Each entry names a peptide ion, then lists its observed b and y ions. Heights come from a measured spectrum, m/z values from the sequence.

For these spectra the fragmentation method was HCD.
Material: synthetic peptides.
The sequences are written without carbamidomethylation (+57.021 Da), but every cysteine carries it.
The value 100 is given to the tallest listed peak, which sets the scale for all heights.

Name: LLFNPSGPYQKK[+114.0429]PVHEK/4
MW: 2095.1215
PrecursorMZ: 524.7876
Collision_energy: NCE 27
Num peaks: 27
147.113 3 y1
227.175 22 b2
276.155 2 y2
305.171 2 y5 2+
374.244 2 b3
413.214 4 y3
456.586 12 y10 3+
475.593 4 y11 3+
488.287 13 b4
490.288 2 y7 2+
536.955 61 y13 3+
554.317 3 y8 2+
574.969 11 y14 3+
585.340 3 b5
609.336 13 y5
623.992 4 y15 3+
635.849 6 y9 2+
650.679 1 b16 3+
661.686 3 y16 3+
684.375 29 y10 2+
712.886 61 y11 2+
729.393 3 b7
756.402 19 y12 2+
804.928 100 y13 2+
861.950 14 y14 2+
935.484 2 y15 2+
979.568 2 y7

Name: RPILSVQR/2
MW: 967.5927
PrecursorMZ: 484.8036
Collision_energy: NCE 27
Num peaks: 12
175.119 48 y1
367.245 2 b3
397.748 3 b7 2+
406.753 14 y7 2+
480.329 6 b4
489.278 6 y4
567.361 9 b5
602.362 9 y5
666.430 25 b6
715.446 6 y6
794.488 38 b7
812.499 100 y7

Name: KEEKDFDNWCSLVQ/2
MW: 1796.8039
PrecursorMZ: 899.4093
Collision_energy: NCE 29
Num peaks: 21
147.076 99 y1
246.145 100 y2
258.145 5 b2
359.229 7 y3
387.187 13 b3
446.261 6 y4
515.282 14 b4
596.767 7 b9 2+
606.292 8 y5
630.309 9 b5
676.782 12 b10 2+
706.319 11 y11 2+
720.298 37 b11 2+
776.840 57 b12 2+
826.375 55 b13 2+
892.405 25 b7
1006.448 21 b8
1192.527 28 b9
1352.558 12 b10
1552.674 13 b12
1651.742 5 b13

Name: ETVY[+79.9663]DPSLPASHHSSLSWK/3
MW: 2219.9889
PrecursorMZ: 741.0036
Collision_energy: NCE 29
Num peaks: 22
147.113 6 y1
231.098 5 b2
333.192 3 y2
420.224 4 y3
491.249 3 y8 2+
534.765 3 y9 2+
573.196 1 b4
618.810 65 y11 2+
620.340 1 y5
675.352 14 y12 2+
688.223 1 b5
707.372 4 y6
718.868 9 y13 2+
767.394 100 y14 2+
824.908 24 y15 2+
844.431 6 y7
946.422 43 y16 2+
981.490 5 y8
995.957 12 y17 2+
1068.522 1 y9
1139.559 1 y10
1236.612 20 y11

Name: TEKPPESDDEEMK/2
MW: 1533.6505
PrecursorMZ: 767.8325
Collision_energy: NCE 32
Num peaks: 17
147.113 6 y1
231.098 9 b2
278.153 10 y2
359.193 3 b3
456.245 6 b4
536.238 5 y4
540.214 6 y9 2+
588.740 61 y10 2+
651.265 4 y5
652.787 17 y11 2+
853.324 6 y7
999.427 2 b9
1079.420 24 y9
1128.469 2 b10
1176.473 100 y10
1257.512 3 b11
1304.568 3 y11

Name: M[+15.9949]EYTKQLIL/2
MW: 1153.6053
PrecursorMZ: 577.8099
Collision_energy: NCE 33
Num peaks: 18
132.102 32 y1
245.186 35 y2
277.085 46 b2
335.149 1 b5 2+
399.179 17 b6 2+
440.149 45 b3
455.721 25 b7 2+
486.329 2 y4
512.263 3 b8 2+
541.196 23 b4
614.424 8 y5
669.291 35 b5
715.471 9 y6
797.350 81 b6
878.535 8 y7
910.434 100 b7
1007.577 2 y8
1023.518 9 b8

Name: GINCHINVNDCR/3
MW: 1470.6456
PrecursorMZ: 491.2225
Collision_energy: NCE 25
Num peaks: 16
171.113 12 b2
332.148 1 y5 2+
335.150 14 y2
405.190 2 b7 2+
450.177 5 y3
514.241 13 y8 2+
564.219 14 y4
582.245 1 b5
594.256 11 y9 2+
651.277 100 y10 2+
663.288 5 y5
695.329 1 b6
777.331 8 y6
809.372 3 b7
890.415 4 y7
1027.474 3 y8

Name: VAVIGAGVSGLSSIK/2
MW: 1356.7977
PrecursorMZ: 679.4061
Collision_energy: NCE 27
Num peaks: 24
147.113 3 y1
171.113 24 b2
260.197 1 y2
270.181 59 b3
347.229 3 y3
383.265 9 b4
434.261 6 y4
440.287 4 b5
511.324 6 b6
544.819 15 y12 2+
568.345 5 b7
594.353 7 y13 2+
604.366 9 y6
667.414 4 b8
691.398 24 y7
754.446 2 b9
790.467 8 y8
847.488 39 y9
918.525 22 y10
924.551 1 b11
975.547 100 y11
1088.631 36 y12
1187.699 6 y13
1258.737 2 y14